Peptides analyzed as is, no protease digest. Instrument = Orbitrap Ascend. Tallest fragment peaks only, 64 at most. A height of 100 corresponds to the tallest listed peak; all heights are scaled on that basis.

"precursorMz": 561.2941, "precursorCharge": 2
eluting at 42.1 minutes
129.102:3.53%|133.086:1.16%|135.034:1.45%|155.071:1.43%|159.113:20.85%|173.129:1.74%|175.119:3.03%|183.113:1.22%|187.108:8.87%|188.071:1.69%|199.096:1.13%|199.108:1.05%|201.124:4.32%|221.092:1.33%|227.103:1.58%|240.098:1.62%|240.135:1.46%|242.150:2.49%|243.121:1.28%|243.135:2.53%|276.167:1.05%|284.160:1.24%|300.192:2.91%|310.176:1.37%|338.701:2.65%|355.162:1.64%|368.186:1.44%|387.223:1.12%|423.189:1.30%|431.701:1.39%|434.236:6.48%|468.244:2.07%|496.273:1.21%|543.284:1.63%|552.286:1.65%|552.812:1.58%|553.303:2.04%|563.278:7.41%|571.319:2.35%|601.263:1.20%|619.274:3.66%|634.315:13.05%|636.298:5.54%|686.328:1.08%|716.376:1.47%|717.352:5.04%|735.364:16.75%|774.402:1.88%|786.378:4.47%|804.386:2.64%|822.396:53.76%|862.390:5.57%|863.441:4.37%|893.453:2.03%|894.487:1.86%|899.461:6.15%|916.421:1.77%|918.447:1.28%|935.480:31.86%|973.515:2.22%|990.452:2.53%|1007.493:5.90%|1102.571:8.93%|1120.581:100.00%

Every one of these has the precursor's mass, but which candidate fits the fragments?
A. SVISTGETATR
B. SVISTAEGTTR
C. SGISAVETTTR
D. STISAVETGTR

Option B. Series b and y, matched ions: 11 for A, 13 for B, 2 for C and 4 for D.

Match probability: 99%
Peak annotations:
y8: 822.40
y9: 935.48
a2: 159.11
y7: 735.36
y6: 634.32
b2: 187.11
y5: 563.28
y4: 434.24
y7-H2O: 717.35
internal IS: 201.12
y1: 175.12
b3: 300.19
y8-H2O: 804.39
y9²⁺: 468.24
internal IS-CO: 173.13
prec-H2O²⁺: 552.29
y7²⁺: 368.19
y9-NH3: 918.45
internal IS-H2O: 183.11
b4: 387.22
y2: 276.17